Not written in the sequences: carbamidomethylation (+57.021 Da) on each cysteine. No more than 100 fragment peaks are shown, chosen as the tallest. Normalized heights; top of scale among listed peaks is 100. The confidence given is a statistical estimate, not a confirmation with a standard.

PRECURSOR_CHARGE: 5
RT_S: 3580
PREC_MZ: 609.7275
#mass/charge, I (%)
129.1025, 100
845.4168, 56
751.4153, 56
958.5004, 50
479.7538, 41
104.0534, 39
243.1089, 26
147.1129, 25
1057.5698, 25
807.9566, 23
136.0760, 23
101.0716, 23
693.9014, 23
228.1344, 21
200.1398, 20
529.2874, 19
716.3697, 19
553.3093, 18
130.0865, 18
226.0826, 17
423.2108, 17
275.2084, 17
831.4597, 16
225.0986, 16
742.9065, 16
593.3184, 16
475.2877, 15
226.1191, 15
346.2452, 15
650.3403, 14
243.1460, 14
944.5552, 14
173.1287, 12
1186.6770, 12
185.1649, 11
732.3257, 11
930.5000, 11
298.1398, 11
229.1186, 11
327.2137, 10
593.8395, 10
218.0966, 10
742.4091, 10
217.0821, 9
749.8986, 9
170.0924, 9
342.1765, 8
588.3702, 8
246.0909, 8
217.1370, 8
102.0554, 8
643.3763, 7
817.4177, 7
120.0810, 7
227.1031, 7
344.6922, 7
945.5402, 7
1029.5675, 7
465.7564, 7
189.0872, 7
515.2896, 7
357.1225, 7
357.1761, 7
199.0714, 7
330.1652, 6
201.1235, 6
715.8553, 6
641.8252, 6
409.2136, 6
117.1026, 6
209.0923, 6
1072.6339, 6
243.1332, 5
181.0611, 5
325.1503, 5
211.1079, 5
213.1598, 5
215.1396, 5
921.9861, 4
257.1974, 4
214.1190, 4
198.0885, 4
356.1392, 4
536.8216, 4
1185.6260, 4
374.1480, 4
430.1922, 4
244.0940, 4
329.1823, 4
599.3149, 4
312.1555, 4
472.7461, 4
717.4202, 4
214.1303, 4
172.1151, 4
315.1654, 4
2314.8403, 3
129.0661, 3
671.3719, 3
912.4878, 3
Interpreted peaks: 147.1129 = y1+ | 275.2084 = y2+ | 346.2452 = y3+ | 475.2877 = y4+ | 588.3702 = y5+ | 717.4202 = y6+ | 831.4597 = y7+ | 1072.6339 = y9+ | 536.8216 = y9++ | 1186.6770 = y10+ | 593.8395 = y10++ | 643.3763 = y11++ | 693.9014 = y12++ | 751.4153 = y13++ | 807.9566 = y14++ | 930.5000 = y16++ | 327.2137 = b3+ | 553.3093 = b5+ | 716.3697 = b6+ | 845.4168 = b7+ | 423.2108 = b7++ | 958.5004 = b8+ | 479.7538 = b8++ | 1057.5698 = b9+ | 529.2874 = b9++ | 1185.6260 = b10+ | 593.3184 = b10++ | 650.3403 = b11++ | 715.8553 = b12++ | 129.1025 = y1-H2O+ | 130.0865 = y1-NH3+ | 257.1974 = y2-H2O+ | 742.4091 = y13-H2O++ | 742.9065 = y13-NH3++ | 921.9861 = y16-NH3++ | 641.8252 = b11-NH3++ | 817.4177 = a7+ | 1029.5675 = a9+ | 173.1287 = int. TV-CO | 185.1649 = int. LV-CO | 189.0872 = int. DT-CO | 199.0714 = int. DT-H2O | 200.1398 = int. AK | 201.1235 = int. TV | 209.0923 = int. PE-H2O | 213.1598 = int. LV | 214.1190 = int. VN | 214.1303 = int. GR | 215.1396 = int. EL-CO | 217.0821 = int. DT | 218.0966 = int. NM-CO | 226.0826 = int. NE-H2O | 227.1031 = int. PE | 228.1344 = int. VQ | 229.1186 = int. ID | 243.1089 = int. QN | 243.1332 = int. EL | 243.1460 = int. NK | 244.0940 = int. NE | 246.0909 = int. NM | 312.1555 = int. IDT-H2O | 315.1654 = int. TVN | 329.1823 = int. EAK | 330.1652 = int. IDT | 342.1765 = int. VQN | 357.1761 = int. LNE | 374.1480 = int. QNM | 430.1922 = int. DTVN | 101.0716 = Q immonium | 102.0554 = E immonium | 104.0534 = M immonium | 136.0760 = Y immonium
First choice: IGRPEYELVQNMIDTVNKLNELEAKK
Conf.: 99%
Not ruled out: none in contention
Modifications: none | Elemental formula: C133H222N36O43S | Theoretical neutral mass: 3043.6012 Da | Mass error: -0.0 ppm | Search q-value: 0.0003 | Stretches of unproven order: I1-R3, P4-E5, K18-L19

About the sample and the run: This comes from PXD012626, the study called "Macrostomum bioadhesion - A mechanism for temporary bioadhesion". Derived from Macrostomum lignano. Conditions of this sample: strain: DV1. Protein digestion was performed with trypsin. The mass spectrometer used was Q Exactive, with HCD as the fragmentation method.